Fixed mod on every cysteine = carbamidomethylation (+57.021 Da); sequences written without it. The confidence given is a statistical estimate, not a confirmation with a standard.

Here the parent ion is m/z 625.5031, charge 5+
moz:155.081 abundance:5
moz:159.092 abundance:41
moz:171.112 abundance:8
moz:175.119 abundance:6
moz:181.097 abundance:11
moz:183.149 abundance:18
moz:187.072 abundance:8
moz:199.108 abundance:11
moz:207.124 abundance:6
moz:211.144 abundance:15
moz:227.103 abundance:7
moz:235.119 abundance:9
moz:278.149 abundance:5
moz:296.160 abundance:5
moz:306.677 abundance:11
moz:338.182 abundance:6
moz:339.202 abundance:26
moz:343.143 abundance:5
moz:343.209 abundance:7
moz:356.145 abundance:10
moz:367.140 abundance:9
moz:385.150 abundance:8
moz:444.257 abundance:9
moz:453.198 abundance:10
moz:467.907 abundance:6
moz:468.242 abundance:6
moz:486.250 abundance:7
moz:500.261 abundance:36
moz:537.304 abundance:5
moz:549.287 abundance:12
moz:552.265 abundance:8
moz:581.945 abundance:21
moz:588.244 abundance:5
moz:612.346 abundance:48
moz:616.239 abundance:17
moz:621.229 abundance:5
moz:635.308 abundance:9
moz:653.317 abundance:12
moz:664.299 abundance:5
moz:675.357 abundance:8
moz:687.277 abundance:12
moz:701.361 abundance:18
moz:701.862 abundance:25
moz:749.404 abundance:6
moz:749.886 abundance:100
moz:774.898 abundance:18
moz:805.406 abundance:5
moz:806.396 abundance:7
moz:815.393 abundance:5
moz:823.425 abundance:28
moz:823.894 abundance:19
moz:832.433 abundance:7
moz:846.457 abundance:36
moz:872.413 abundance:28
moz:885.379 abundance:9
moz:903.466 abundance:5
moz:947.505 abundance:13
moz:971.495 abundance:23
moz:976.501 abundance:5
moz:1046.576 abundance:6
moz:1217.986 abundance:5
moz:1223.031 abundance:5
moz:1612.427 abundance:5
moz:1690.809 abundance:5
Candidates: {"ESWPGMGSGEAPTPLQPPEEVTPHPATPAR": "high"}
Monoisotopic mass: 3122.4767 Da; Matched intensity: 66%; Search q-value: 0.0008; Protein match: Kinesin-like protein KIF1C (KIF1C, O43896); Species: Homo sapiens; Neutral mass: 3122.479 Da
Fragment annotation: internal PG (155.08), imm. W (159.09), internal PT-CO (171.11), y1+ (175.12), internal PT-H2O (181.10), internal PL-CO (183.15), internal GE (187.07), internal PT (199.11), internal PH-CO (207.12), internal PL (211.14), internal PE (227.10), internal PH (235.12), internal PTP-H2O (278.15), internal PTP (296.16), y6++ (306.68), internal PLQ (339.20), internal PGMG (343.14), y3+ (343.21), internal PEE (356.15), b3-H2O+ (385.15), y4+ (444.26), internal PPEE (453.20), y13+++ (467.91), y13+++ 13C (468.24), y14+++ (500.26), internal PTPLQ (537.30), internal PPEEV (552.27), y6+ (612.35), internal PPEEVT (653.32), y13++ (701.36), y13++ 13C (701.86), y7+ (749.40), y14++ (749.89), y15-NH3++ (805.41), y8+ (846.46), y9+ (947.51), y10+ (1046.58)

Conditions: Enzyme: trypsin. The data come from Orbitrap Fusion.